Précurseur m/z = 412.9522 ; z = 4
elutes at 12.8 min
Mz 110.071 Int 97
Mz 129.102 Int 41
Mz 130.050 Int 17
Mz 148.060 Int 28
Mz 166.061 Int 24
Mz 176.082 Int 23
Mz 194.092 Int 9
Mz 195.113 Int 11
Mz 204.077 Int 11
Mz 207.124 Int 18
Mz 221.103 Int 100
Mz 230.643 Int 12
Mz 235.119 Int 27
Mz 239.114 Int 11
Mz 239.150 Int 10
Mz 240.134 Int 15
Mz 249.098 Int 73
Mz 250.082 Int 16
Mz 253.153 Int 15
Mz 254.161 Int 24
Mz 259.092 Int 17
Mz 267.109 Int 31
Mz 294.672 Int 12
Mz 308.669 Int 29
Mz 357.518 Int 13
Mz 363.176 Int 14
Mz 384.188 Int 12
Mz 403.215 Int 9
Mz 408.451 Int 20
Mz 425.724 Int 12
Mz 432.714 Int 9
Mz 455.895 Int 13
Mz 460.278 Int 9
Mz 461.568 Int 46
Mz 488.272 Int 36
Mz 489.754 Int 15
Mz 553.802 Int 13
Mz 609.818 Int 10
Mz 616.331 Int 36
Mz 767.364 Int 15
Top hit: EHPRPHQPHQKEE (0.40)
Explained peaks: 110.071 immonium H, 130.050 y1-H2O+, 148.060 y1+, 239.114 a2+, 249.098 b2-H2O+, 259.092 y2-H2O+, 267.109 b2+, 363.176 internal-PHQ, 384.188 y6++, 408.451 p-H2O++++, 432.714 b7-H2O++, 461.568 y11+++, 488.272 internal-HPRP, 616.331 internal-PRPHQ, 767.364 y6+

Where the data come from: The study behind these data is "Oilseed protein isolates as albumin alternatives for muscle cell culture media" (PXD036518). Experimental condition: organism: Glycine max; material: soybean protein isolate; extract: alkaline extraction, acid precipitation, soluble at pH 7.2, ultrafiltration 3 kDa. Proteins were subjected to digestion with trypsin. Data were collected with HCD fragmentation on Orbitrap Exploris 480.